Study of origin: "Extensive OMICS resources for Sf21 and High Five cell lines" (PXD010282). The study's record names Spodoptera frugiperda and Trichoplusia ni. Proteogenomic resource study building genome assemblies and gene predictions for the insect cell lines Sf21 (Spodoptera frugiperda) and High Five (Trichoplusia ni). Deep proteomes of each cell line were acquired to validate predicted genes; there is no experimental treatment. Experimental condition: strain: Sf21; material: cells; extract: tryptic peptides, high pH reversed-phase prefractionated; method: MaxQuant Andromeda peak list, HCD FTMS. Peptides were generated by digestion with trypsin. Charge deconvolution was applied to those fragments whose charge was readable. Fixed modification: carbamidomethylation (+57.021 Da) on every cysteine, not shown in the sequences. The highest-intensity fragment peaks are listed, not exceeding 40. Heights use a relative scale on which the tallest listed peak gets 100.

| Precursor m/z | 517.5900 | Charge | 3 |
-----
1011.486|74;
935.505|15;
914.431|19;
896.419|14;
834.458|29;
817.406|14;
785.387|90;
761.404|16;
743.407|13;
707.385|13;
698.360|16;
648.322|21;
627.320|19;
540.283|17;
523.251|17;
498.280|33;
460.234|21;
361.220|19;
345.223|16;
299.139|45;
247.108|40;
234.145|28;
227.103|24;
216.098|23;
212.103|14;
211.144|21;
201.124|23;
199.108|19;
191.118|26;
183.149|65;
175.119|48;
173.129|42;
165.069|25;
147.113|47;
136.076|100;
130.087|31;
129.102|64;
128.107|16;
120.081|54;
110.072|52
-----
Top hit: PLTNNPESAEHSVR (high, 99%)
Mods: none
Formula: C64H103N21O24
Calculated monoisotopic mass: 1549.7485 Da
Precursor mass error: -0.2 ppm
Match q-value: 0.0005
Protein: Nuclear pore complex protein Nup98-Nup96 (LOC118280944, A0A9R0F2A6)
Protein positions: 770-783
Measured neutral mass: 1549.748 Da
Stretches of unproven order: P1-L2, T3-N5, S12-V13
Annotated peaks:
-----
1011.486|74 = y9;
935.505|15 = ?;
914.431|19 = y8;
896.419|14 = y8-H2O;
834.458|29 = ?;
817.406|14 = ?;
785.387|90 = y7;
761.404|16 = ?;
743.407|13 = ?;
707.385|13 = ?;
698.360|16 = y6;
648.322|21 = ?;
627.320|19 = y5;
540.283|17 = b5;
523.251|17 = b5-NH3;
498.280|33 = y4;
460.234|21 = ?;
361.220|19 = y3;
345.223|16 = ?;
299.139|45 = ?;
247.108|40 = ?;
234.145|28 = ?;
227.103|24 = ?;
216.098|23 = ?;
212.103|14 = ?;
211.144|21 = b2;
201.124|23 = ?;
199.108|19 = ?;
191.118|26 = ?;
183.149|65 = a2;
175.119|48 = y1;
173.129|42 = ?;
165.069|25 = ?;
147.113|47 = ?;
136.076|100 = ?;
130.087|31 = ?;
129.102|64 = ?;
128.107|16 = ?;
120.081|54 = ?;
110.072|52 = immonium H
-----